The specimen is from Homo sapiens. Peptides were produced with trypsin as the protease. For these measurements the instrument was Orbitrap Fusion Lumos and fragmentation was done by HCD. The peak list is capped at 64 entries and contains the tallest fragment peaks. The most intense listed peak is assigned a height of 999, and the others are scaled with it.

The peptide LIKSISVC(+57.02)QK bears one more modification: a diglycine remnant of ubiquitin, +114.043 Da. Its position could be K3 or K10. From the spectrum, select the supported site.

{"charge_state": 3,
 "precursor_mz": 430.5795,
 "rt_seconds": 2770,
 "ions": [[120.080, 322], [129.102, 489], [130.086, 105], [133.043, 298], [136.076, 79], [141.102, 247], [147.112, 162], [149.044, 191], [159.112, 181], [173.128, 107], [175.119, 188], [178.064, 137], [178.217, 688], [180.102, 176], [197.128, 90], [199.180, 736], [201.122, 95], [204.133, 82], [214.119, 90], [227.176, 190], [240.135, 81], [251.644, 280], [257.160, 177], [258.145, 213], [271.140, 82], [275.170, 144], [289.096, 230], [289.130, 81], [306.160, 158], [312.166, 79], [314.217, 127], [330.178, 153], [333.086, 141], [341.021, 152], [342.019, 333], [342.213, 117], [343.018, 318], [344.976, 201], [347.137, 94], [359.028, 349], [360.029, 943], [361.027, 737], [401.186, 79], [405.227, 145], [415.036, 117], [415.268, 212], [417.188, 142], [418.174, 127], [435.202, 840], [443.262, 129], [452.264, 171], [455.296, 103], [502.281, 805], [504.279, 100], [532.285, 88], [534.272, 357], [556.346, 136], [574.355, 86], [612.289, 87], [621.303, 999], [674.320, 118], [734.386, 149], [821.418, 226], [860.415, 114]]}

Answer: K3 (LIK(+114.04)SISVC(+57.02)QK). Putting the modification on K3 matches y3 at 435.202, y4 at 534.272 and y5 at 621.303; putting it on K10 does not.

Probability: 99%
Peak identities: {"y5": 621.303, "y3": 435.202, "a2": 199.180, "y1-H2O": 129.102, "y4": 534.272, "immonium C(cam)": 133.043, "y7": 821.418, "y2-NH3": 258.145, "b2": 227.176, "y2-H2O": 257.160, "y1": 147.112, "y6": 734.386, "y2": 275.170, "y3-H2O": 417.188, "b4": 556.346, "int IK(+114.04)S": 443.262, "y3-NH3": 418.174, "y1-NH3": 130.086, "int SVC(+57.02)": 347.137, "y8²⁺": 532.285}